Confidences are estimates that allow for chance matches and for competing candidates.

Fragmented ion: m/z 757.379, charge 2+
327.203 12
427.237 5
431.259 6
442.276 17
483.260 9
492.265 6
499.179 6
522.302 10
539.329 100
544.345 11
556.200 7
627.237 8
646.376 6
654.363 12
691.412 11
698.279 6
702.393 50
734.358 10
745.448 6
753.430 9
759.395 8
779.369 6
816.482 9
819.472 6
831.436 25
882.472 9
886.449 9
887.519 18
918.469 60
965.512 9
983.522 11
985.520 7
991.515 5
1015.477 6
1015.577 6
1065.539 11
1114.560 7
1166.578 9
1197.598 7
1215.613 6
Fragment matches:
646.376,y6
745.448,y7 +V
816.482,y8 +A
887.519,y9 +A
1015.577,y11 +GA
499.179,b5
556.200,b6 +G
627.237,b7 +A
698.279,b8 +A
Possible identities: {"(+26)-AGDNDGAAAVLDSAIK": "35%"}
Measured neutral mass: 1512.743 Da

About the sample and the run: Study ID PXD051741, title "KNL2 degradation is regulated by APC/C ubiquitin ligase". The biological material was derived from Arabidopsis thaliana. Protein digestion was performed with trypsin. The instrument in this experiment was maXis.